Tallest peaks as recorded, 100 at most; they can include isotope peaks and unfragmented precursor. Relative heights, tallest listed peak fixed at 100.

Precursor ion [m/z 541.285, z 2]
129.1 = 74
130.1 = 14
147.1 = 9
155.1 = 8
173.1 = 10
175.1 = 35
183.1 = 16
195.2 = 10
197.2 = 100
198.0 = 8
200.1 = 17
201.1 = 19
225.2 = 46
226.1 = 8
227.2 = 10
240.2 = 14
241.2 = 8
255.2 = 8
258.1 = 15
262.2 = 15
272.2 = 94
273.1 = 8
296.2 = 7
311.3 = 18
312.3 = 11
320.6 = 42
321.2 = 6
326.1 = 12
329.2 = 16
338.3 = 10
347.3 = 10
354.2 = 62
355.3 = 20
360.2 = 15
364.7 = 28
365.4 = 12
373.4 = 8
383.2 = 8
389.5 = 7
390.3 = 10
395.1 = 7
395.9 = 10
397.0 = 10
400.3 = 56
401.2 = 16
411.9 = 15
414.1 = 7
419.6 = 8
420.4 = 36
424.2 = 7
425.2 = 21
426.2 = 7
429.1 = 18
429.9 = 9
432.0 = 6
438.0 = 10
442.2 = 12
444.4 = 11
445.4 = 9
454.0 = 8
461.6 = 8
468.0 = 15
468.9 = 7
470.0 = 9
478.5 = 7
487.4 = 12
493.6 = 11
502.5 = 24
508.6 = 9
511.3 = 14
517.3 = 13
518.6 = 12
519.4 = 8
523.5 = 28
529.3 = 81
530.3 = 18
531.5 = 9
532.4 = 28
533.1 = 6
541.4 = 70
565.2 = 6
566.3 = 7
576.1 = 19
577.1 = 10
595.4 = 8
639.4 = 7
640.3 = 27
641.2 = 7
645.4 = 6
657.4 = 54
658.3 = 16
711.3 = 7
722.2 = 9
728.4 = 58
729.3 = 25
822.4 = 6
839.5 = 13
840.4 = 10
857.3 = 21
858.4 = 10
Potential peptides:
1. [Ammonia-loss]-QIEAQEKPR - near certain
PTMs: ammonia loss on the N-terminus
Formula: C46H76N14O16
Bond coverage: 7 of 8
Residues the ladder does not order: Q1-I2
Fragment matches: a2 197.2 | y2 272.2 | y4 529.3 | b3 354.2 | y6 728.4 | y3 400.3 | y5 657.4 | b2 225.2 | y1 175.1 | precursor-H2O(2+) 532.4 | y6(2+) 364.7 | y5-NH3 640.3 | y6+i 729.3 | b4 425.2 | y7 857.3 | b3+i 355.3 | y4+i 530.3 | y3+i 401.2 | y5(2+) 329.2 | y5+i 658.3 | y4-H2O 511.3 | a3 326.1 | y7+i 858.4 | y2-NH3 255.2 | y3-NH3 383.2 | y5-H2O 639.4 | b4+i 426.2 | y6-NH3 711.3 | y5-NH3+i 641.2

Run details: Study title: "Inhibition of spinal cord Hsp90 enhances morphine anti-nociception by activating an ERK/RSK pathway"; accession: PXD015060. Material from Mus musculus was analysed. The study asks how inhibiting Hsp90 in the spinal cord changes mu-opioid receptor signaling and morphine pain relief in mice. For proteomics, spinal cord lysates from mice treated intrathecally with the Hsp90 inhibitor 17-AAG or with vehicle (3 mice each) were compared by label-free quantitative proteomics. Sample details: material: spinal cord lysate; extract: SDS-PAGE gel slice, in-gel trypsin digest. Which instrument? Orbitrap Fusion Lumos. Expect fragment mass errors of up to 0.5 m/z.